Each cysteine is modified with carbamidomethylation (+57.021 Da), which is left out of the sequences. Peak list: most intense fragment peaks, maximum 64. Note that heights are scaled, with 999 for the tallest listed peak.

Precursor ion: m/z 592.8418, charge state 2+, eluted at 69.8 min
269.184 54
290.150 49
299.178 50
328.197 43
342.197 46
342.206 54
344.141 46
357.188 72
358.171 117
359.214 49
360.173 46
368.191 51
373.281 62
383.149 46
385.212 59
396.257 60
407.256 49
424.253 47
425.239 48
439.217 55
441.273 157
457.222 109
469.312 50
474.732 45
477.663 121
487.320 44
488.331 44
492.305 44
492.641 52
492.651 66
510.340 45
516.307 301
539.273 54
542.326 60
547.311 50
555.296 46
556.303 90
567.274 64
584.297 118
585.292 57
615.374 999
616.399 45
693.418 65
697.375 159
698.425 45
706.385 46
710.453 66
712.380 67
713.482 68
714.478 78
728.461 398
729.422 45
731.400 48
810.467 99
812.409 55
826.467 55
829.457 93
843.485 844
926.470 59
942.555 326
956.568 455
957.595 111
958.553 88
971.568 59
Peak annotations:
373.281 y3 +ILK
487.320 y4 +N
615.374 y6 +GA
728.461 y7 +I
843.485 y8 +D
956.568 y9 +L
342.197 b3 +DIL
457.222 b4 +D
812.409 b8
469.312 y4-18
826.467 y8-17
439.217 b4-18
Putative peptide: DILDIGANILK 99%
Mods: none
Formula: C53H93N13O17
Calculated mass: 1183.6812 Da
Error: -10.3 ppm
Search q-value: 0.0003
Precursor neutral mass: 1183.669 Da

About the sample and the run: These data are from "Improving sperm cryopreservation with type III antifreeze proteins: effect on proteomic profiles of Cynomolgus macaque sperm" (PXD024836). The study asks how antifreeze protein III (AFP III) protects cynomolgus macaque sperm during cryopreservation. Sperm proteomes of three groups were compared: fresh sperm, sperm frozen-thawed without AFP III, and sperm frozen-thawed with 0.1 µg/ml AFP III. Sample conditions: organism: Macaca fascicularis; material: sperm. Protease: trypsin. Spectrometer: timsTOF Pro.